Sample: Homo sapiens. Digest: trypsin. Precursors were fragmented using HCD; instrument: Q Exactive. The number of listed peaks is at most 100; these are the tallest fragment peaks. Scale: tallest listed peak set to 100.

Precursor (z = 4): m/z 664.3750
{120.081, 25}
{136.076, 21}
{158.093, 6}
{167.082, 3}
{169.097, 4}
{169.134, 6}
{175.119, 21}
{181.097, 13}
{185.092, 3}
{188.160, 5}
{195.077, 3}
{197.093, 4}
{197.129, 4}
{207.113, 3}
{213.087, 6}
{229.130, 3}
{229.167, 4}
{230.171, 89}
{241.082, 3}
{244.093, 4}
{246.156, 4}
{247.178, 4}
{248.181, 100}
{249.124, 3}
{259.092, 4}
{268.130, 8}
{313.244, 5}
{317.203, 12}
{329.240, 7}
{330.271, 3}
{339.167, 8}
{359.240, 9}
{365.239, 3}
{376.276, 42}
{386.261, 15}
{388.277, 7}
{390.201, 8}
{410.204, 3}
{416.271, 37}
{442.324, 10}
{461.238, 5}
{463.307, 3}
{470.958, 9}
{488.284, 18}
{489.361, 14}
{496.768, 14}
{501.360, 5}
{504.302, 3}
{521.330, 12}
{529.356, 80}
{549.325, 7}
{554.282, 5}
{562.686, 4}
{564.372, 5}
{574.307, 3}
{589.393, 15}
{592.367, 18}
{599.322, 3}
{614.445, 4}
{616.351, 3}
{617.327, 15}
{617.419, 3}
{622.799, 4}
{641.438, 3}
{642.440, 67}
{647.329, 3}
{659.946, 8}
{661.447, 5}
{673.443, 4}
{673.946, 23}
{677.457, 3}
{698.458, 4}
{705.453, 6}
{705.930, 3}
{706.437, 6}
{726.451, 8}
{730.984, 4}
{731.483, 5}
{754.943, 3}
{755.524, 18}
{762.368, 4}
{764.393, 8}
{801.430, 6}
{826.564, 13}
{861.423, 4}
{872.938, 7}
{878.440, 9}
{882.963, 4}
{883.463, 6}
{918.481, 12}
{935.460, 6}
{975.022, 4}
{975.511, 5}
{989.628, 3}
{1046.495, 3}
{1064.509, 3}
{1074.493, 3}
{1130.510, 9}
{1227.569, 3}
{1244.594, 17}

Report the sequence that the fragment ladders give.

The precursor's neutral mass is 2653.471 Da, given m/z 664.3750 and charge 4+.

y series, read from the C-terminus, starting from water plus a proton (19.018):
y1 175.119: +156.101 = R
y2 246.156: +71.037 = A
y3 359.240: +113.084 = L/I
y4 488.284: +129.044 = E
y5 617.327: +129.043 = E
y6 764.393: +147.066 = F
y7 878.440: +114.047 = N
y8 935.460: +57.020 = G
y9 1064.509: +129.049 = E
From the last y ion up to MH+: 1589.97 = a gap that this step does not resolve

From a start of one proton (1.007), the b ions read from the N-terminal end:
b1 317.203: +316.196 = S with the terminal +229.16
b2 416.271: +99.068 = V
b3 529.356: +113.085 = L/I
b4 642.440: +113.084 = L/I
b5 755.524: +113.084 = L/I
b6 826.564: +71.040 = A
b7 989.628: +163.064 = Y

Across the two ladders, b 989.628 to the complement of y 1064.509: 601.35 = a gap that this step does not resolve

These steps get as far as [+229.1629]-SVLLLAY[gap 601.35]EGNFEELAR, leaving the gaps open. Mass does not tell L from I, so L stands for either.

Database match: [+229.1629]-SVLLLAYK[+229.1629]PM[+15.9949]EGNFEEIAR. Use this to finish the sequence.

Gap 601.35 -> K[+229.1629]PM[+15.9949] (601.346)
Peptide mass: 2653.456 Da (calculated).

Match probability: 90%
Peak identities: 120.08 -> imm. F, 136.08 -> imm. Y, 158.09 -> y1-NH3, 175.12 -> y1, 229.13 -> y2-NH3, 230.17 -> tag ion, 246.16 -> y2, 317.20 -> b1, 359.24 -> y3, 388.28 -> a2, 416.27 -> b2, 488.28 -> y4, 501.36 -> a3, 529.36 -> b3, 592.37 -> int. AYK[+229.1629], 599.32 -> y5-H2O, 614.45 -> a4, 617.33 -> y5, 642.44 -> b4, 673.95 -> b8 2+, 705.45 -> int. LAYK[+229.1629], 755.52 -> b5, 764.39 -> y6, 826.56 -> b6, 878.44 -> y7, 935.46 -> y8, 989.63 -> b7, 1046.50 -> y9-H2O, 1064.51 -> y9, 1244.59 -> y11-CH4SO